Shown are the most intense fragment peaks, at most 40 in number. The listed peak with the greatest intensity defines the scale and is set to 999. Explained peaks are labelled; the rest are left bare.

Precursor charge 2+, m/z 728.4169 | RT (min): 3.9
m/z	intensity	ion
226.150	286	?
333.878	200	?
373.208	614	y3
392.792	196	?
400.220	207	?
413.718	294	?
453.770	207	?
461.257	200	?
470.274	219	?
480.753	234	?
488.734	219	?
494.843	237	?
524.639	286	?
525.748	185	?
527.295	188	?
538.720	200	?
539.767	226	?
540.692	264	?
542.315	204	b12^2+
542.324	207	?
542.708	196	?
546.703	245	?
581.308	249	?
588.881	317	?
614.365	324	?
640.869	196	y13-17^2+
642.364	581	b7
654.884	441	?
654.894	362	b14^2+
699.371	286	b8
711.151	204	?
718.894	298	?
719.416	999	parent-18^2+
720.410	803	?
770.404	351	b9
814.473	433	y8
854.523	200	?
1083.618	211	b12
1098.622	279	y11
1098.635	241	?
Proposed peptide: GTAKANVGAGKKPKE (highly likely)
Calculated monoisotopic mass: 1454.8205 Da
Intensity explained: 37%
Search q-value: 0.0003
From protein: Small ribosomal subunit protein eS24 (Rps24, P62849)
Location: 119-133
Observed mass: 1454.819 Da
Stretches of unproven order: G1-K4, A5-V7, G10-K12, P13-K14

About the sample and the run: The sample is from Mus musculus. Sample details: material: pancreas; extract: endogenous peptide extract. Data were acquired on peptides that had not been treated with a protease. Which instrument? timsTOF HT.